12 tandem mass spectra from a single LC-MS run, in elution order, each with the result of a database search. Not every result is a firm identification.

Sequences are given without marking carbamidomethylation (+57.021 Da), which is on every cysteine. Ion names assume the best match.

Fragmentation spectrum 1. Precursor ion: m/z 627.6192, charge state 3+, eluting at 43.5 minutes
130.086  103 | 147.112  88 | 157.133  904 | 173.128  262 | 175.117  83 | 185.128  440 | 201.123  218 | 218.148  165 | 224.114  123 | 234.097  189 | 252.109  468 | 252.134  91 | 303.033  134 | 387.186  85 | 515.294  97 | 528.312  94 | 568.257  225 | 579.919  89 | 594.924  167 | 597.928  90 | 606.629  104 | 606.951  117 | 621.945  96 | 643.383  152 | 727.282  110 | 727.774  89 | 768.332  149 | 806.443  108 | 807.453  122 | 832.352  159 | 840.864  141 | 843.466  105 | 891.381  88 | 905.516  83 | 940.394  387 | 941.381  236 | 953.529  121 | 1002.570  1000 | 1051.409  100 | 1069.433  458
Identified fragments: {"y1-NH3": 130.09, "y1": 147.11, "a2": 173.13, "b2": 201.12, "y2": 218.15, "p-NH3(3+)": 621.95, "y13(2+)": 727.28, "b15(2+)": 832.35, "y15(2+)": 840.86, "y16(2+)": 891.38}
Top hit: VTVKDTESGSETVYEAK plus a calcium ion in place of two protons (+37.947 Da), site not determined (prob. 0.40); else none of these (prob. 0.60)

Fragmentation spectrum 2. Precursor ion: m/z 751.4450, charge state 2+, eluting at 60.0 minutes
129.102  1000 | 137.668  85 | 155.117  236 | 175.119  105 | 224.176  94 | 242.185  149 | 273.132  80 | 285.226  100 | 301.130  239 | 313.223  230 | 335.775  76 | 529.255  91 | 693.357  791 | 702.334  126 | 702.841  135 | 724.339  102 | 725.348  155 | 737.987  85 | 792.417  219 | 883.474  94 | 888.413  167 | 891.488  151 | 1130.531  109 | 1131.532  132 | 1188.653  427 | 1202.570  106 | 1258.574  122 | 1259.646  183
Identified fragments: {"y1-H2O": 129.10, "b2-H2O": 224.18, "b2": 242.19, "a3": 285.23, "b3": 313.22, "y6": 693.36, "y7": 792.42, "y8": 891.49, "y11": 1188.65}
Top hit: KIAPTVVVPYNTAK selected as M+1 (prob. 0.90)
From protein: ABC transporter ferrioxamine binding lipoprotein (BATR1942_17840, A0ABM5M2Q3)

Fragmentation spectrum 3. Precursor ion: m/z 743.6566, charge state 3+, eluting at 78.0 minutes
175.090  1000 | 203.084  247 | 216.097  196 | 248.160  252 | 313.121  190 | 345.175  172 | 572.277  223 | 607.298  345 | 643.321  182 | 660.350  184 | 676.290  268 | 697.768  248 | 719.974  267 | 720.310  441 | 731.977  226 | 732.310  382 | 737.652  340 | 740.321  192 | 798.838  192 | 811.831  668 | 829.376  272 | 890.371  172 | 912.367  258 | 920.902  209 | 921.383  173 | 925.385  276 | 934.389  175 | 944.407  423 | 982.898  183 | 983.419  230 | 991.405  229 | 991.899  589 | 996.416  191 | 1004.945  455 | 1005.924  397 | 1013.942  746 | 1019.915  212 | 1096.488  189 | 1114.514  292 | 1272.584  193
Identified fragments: {"a2": 175.09, "b2": 203.08, "TN internal": 216.10, "y2": 248.16, "y3-NH3": 345.18, "y6": 607.30, "b12(2+)": 697.77, "y19(3+)": 719.97, "y19(3+) M+1": 720.31, "p-H2O(3+)": 737.65, "y14-NH3(2+)": 798.84, "b14(2+)": 811.83, "y16(2+)": 920.90, "b17-H2O(2+)": 925.39, "b17(2+)": 934.39, "b18-NH3(2+)": 982.90, "b18(2+)": 991.41, "y18-H2O(2+)": 1004.95, "y18(2+)": 1013.94, "b10-NH3": 1096.49}
Top hit: AMGENIFHVNENIDSGTNTK, carrying a calcium ion in place of two protons (+37.947 Da) at an undetermined site (prob. 0.40); else none of these (prob. 0.60)

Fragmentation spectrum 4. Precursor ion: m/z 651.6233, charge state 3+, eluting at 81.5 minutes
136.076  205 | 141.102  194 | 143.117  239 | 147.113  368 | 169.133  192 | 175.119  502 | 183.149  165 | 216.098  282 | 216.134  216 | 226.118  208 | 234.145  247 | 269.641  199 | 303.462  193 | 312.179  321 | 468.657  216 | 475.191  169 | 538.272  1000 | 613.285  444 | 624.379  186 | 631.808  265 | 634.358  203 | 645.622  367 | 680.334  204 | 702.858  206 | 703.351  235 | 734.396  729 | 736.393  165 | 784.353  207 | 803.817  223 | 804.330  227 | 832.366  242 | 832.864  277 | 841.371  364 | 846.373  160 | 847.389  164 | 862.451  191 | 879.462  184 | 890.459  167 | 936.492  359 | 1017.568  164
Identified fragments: {"imm. Y": 136.08, "y1": 147.11, "y2-H2O": 216.13, "y2": 234.15, "y16(3+)": 613.29, "p-H2O(3+)": 645.62, "y13(2+)": 784.35, "b14(2+)": 803.82, "y14-H2O(2+)": 832.37, "y14-NH3(2+)": 832.86, "y14(2+)": 841.37, "y9": 1017.57}
Top hit: DGVNSFYDKNADLELSK + a calcium ion in place of two protons (+37.947 Da) (site open) (prob. 0.40); else none of these (prob. 0.60)

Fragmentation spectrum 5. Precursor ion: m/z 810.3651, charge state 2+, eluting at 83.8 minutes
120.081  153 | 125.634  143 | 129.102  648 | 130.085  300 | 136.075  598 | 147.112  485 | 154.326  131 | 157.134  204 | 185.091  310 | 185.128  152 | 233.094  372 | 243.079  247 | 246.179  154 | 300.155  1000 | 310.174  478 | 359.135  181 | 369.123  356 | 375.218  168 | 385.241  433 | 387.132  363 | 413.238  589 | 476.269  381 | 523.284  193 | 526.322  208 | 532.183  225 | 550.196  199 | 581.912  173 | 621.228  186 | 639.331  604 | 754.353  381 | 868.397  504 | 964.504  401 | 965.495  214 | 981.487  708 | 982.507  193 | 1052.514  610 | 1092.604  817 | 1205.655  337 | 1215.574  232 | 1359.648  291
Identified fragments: {"y1-H2O": 129.10, "y1-NH3": 130.09, "imm. Y": 136.08, "y1": 147.11, "AL-CO internal": 157.13, "AL internal": 185.13, "a2": 233.09, "b2-H2O": 243.08, "y2": 246.18, "y3": 375.22, "b4-H2O": 387.13, "y4": 476.27, "b5-H2O": 550.20, "b6-H2O": 621.23, "y5": 639.33, "y6": 754.35, "y7": 868.40, "y8": 981.49, "y9": 1052.51, "y10": 1215.57, "y12": 1359.65}
Top hit: EMGSYALNN(+0.98)YTEVK (prob. 0.95)
Precursor error: -1.8 ppm
From protein: Aldehyde dehydrogenase (BATR1942_08325, A0ABM5LXD2)

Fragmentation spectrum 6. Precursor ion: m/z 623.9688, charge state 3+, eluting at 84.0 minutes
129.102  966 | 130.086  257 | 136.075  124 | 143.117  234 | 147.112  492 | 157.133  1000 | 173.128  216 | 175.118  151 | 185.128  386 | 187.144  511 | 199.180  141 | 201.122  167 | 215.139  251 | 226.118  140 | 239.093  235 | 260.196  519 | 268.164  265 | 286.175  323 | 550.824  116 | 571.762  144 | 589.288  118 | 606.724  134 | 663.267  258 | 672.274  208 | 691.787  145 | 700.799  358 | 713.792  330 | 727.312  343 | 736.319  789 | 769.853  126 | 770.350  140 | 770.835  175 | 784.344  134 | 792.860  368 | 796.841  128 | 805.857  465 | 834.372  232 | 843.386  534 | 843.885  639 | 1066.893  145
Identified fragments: {"y1-H2O": 129.10, "y1-NH3": 130.09, "y1": 147.11, "a2": 157.13, "b2": 185.13, "LT-CO internal": 187.14, "LT internal": 215.14, "y2": 260.20, "b3-H2O": 268.16, "b3": 286.18, "y15(2+)": 700.80, "y16-H2O(2+)": 727.31, "y16(2+)": 736.32, "y17-NH3(2+)": 784.34, "y17(2+)": 792.86, "y18-H2O(2+)": 834.37, "y18(2+)": 843.39, "y18(2+) M+1": 843.89}
Top hit: ALTIAGSDSSGGAGIQADLK plus a potassium ion in place of a proton (+37.956 Da), site not determined (prob. 0.40); else none of these (prob. 0.60)

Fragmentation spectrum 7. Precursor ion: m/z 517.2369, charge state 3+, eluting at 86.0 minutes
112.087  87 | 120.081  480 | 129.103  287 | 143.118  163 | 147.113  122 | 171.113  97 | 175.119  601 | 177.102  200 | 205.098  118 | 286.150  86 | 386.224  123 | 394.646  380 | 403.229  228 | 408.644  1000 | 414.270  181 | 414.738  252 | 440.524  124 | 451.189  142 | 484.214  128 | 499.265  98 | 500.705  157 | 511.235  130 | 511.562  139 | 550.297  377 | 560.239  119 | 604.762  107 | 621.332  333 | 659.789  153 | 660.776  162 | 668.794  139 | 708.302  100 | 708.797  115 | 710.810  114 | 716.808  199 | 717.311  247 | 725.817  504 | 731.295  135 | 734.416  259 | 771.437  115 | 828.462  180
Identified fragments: {"imm. R-NH3": 112.09, "imm. F": 120.08, "y1": 175.12, "y2-H2O": 286.15, "y3": 403.23, "y12(3+)": 484.21, "p-H2O(3+)": 511.24, "p-NH3(3+)": 511.56, "y4": 550.30, "y10(2+)": 604.76, "y5": 621.33, "y11-H2O(2+)": 659.79, "y11(2+)": 668.79, "y12-H2O(2+)": 716.81, "y12-NH3(2+)": 717.31, "y12(2+)": 725.82, "y6": 734.42}
Top hit: VNQYSGELAFVER, carrying a calcium ion in place of two protons (+37.947 Da) at an undetermined site (prob. 0.90)
From protein: 6-phosphogluconolactonase (BATR1942_04190, A0ABN3Z899)

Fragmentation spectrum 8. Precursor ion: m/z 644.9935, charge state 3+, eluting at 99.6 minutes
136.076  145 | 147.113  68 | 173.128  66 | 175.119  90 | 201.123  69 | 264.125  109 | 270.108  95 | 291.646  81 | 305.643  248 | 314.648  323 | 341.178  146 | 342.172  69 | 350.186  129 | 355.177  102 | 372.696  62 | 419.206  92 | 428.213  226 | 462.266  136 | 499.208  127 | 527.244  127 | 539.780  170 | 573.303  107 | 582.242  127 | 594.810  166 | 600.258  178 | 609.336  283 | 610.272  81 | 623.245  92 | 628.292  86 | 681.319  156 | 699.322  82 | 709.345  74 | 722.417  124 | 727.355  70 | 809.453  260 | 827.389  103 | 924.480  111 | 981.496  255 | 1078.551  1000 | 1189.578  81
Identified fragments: {"SL-CO internal": 173.13, "y1": 175.12, "SL internal": 201.12, "b4-H2O(2+)": 264.13, "PGD internal": 270.11, "b5-H2O(2+)": 305.64, "b5(2+)": 314.65, "b6-H2O(2+)": 355.18, "b7-H2O(2+)": 419.21, "b7(2+)": 428.21, "y4": 462.27, "b4-H2O": 527.24, "y10(2+)": 539.78, "y11-H2O(2+)": 594.81, "y5": 609.34, "b5": 628.29, "b6-H2O": 709.35, "y6": 722.42, "b6": 727.36, "y7": 809.45, "y8": 924.48, "y9": 981.50, "y10": 1078.55, "y11-NH3": 1189.58}
Top hit: M(+15.99)FIHT(-18.01)VQPGDSLFSISR (prob. 0.40); else none of these (prob. 0.60)

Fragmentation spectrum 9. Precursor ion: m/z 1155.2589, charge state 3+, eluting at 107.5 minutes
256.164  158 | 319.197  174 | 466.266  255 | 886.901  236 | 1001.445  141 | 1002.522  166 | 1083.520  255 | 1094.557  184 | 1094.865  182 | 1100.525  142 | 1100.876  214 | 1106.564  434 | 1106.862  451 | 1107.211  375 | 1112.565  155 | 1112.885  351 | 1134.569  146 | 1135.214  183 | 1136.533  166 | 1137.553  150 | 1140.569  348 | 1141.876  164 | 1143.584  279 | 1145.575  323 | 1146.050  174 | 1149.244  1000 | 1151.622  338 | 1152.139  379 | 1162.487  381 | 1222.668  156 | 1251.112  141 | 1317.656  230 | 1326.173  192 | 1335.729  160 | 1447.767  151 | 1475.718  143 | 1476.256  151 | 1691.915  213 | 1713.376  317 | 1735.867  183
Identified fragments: {"y3": 319.20, "y4": 466.27, "b16(2+)": 886.90, "b20-H2O(2+)": 1112.57, "p-H2O(3+)": 1149.24, "y20(2+)": 1151.62, "b11": 1162.49, "y11": 1222.67, "y23-NH3(2+)": 1317.66, "y23(2+)": 1326.17, "y12": 1335.73, "y15": 1691.92}
Top hit: AIEEAGIEPVDRPEIDVEKIEKGESLIFTAK and a potassium ion in place of a proton (+37.956 Da), position not fixed by the fragments (prob. 0.40); else none of these (prob. 0.60)

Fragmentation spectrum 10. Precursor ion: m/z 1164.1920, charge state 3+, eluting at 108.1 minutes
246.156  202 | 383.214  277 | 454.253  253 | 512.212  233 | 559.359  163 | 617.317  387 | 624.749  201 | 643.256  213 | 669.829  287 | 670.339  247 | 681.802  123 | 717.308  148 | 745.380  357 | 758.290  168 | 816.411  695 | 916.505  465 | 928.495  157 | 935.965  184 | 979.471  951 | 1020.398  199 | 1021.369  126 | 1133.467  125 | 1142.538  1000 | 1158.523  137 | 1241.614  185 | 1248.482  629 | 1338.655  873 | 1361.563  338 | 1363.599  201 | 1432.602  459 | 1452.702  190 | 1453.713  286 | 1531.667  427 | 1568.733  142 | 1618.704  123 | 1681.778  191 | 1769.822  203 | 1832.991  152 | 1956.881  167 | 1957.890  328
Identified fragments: {"y2": 246.16, "y3": 383.21, "y4": 454.25, "b5": 512.21, "y5": 617.32, "b11(2+)": 624.75, "b6": 643.26, "y11(2+)": 669.83, "y6": 745.38, "b7": 758.29, "y7": 816.41, "y8": 979.47, "b10": 1133.47, "y9": 1142.54, "y10": 1241.61, "b11": 1248.48, "y11": 1338.66, "b12": 1361.56, "b25-NH3(2+)": 1363.60, "b13": 1432.60, "y12": 1452.70, "y12 M+1": 1453.71, "b14": 1531.67, "b15": 1618.70, "y14": 1681.78, "y17": 1956.88, "y17 M+1": 1957.89}
Top hit: SADTHMDFDLDLAVSTSNDNPVYYAQYAHAR selected as M+3 (prob. 0.99)
From protein: Arginine--tRNA ligase (argS, A0ABN3ZG68)

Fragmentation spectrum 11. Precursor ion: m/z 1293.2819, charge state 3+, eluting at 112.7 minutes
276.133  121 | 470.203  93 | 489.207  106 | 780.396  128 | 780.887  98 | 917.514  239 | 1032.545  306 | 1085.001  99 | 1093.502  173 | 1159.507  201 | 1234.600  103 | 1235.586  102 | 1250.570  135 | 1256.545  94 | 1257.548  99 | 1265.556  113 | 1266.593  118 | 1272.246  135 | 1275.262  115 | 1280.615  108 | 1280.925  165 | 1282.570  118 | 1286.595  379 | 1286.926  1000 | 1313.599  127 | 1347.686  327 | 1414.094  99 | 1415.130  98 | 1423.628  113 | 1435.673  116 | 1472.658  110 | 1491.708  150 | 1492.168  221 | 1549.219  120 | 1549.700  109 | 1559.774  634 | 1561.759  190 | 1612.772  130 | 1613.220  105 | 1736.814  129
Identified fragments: {"b2": 276.13, "b4-NH3": 489.21, "y13(2+)": 780.40, "y7": 917.51, "y8": 1032.55, "y10": 1234.60, "y22(2+)": 1250.57, "b22-NH3(2+)": 1257.55, "b23-H2O(2+)": 1313.60, "y11": 1347.69, "b25-NH3(2+)": 1415.13, "b25(2+)": 1423.63, "b26-NH3(2+)": 1472.66, "y27(2+)": 1549.22, "y13": 1559.77}
Top hit: QFETFQILNEKGEVVNEAAM(+15.99)PDLSDDQLKELMR plus an aluminium ion in place of three protons (+23.958 Da), site not determined (prob. 0.40); else none of these (prob. 0.60)

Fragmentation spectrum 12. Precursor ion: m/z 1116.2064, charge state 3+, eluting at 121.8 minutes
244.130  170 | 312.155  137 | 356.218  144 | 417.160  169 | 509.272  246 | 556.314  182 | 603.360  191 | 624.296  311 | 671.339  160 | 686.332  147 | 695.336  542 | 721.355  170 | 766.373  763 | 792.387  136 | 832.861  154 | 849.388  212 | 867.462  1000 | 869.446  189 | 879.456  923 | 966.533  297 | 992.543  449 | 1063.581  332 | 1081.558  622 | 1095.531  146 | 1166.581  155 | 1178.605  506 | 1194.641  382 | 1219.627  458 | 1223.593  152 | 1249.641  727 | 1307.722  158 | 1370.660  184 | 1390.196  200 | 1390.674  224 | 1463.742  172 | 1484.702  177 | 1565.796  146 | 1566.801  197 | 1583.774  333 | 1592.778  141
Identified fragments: {"DVP internal": 312.16, "ELL internal": 356.22, "y4": 556.31, "y5": 671.34, "b6": 686.33, "PVDYFV internal": 721.36, "b16-NH3(2+)": 832.86, "b7": 849.39, "y7": 867.46, "y8": 966.53, "y9": 1081.56, "y10": 1194.64, "y11": 1307.72, "y13": 1565.80, "y13 M+1": 1566.80}
Top hit: INHSYAYGGTQMAADTVEELLDVPVDYFVK selected as M+1 (prob. 0.90)
From protein: Polyisoprenyl-teichoic acid--peptidoglycan teichoic acid transferase TagU (tagU, A0ABM5M1T4)

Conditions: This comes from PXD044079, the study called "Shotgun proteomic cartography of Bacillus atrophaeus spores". Taxon: Bacillus atrophaeus ATCC 9372. Protease: trypsin. Which instrument? Q Exactive HF.